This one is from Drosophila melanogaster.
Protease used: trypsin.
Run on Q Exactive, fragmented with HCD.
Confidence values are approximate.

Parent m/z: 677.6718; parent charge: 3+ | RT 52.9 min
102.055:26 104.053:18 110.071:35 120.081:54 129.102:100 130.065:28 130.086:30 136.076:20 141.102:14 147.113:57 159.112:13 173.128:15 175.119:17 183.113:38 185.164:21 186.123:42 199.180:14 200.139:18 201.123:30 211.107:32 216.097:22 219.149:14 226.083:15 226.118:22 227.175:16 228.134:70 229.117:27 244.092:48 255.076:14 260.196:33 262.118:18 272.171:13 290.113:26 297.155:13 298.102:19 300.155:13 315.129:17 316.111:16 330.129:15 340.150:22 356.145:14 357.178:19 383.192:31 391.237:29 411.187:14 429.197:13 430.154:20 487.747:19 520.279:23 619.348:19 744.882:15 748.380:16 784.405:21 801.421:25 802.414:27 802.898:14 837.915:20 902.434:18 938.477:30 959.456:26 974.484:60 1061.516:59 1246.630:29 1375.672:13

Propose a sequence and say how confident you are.
- INEADLEGKSPEEVEMLK (0.99)

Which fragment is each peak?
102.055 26 imm. E
104.053 18 imm. M
110.071 35 n/a
120.081 54 n/a
129.102 100 y1-H2O+
130.065 28 n/a
130.086 30 y1-NH3+
136.076 20 n/a
141.102 14 n/a
147.113 57 y1+
159.112 13 n/a
173.128 15 n/a
175.119 17 n/a
183.113 38 n/a
185.164 21 n/a
186.123 42 internal-GK
199.180 14 n/a
200.139 18 a2+
201.123 30 internal-DL-CO
211.107 32 b2-NH3+
216.097 22 internal-NE-CO
219.149 14 n/a
226.083 15 internal-NE-H2O
226.118 22 n/a
227.175 16 n/a
228.134 70 b2+
229.117 27 internal-DL
244.092 48 internal-NE
255.076 14 n/a
260.196 33 y2+
262.118 18 n/a
272.171 13 n/a
290.113 26 n/a
297.155 13 n/a
298.102 19 internal-EAD-H2O
300.155 13 internal-ADL
315.129 17 internal-NEA
316.111 16 internal-EAD
330.129 15 n/a
340.150 22 b3-NH3+
356.145 14 internal-PEE
357.178 19 b3+
383.192 31 n/a
391.237 29 y3+
411.187 14 b4-NH3+
429.197 13 internal-EADL
430.154 20 internal-NEAD
487.747 19 y8++
520.279 23 y4+
619.348 19 y5+
744.882 15 y13++
748.380 16 n/a
784.405 21 n/a
801.421 25 n/a
802.414 27 n/a
802.898 14 n/a
837.915 20 y15++
902.434 18 y16++
938.477 30 n/a
959.456 26 y17++
974.484 60 y8+
1061.516 59 y9+
1246.630 29 y11+
1375.672 13 y12+

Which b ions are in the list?
b2 and b3.

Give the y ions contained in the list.
y1, y2, y3, y4, y5, y8, y9, y11, y12, y13, y15, y16 and y17.

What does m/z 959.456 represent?
m/z 959.456 represents y17++, namely the last 17 residues (NEADLEGKSPEEVEMLK), charge 2+.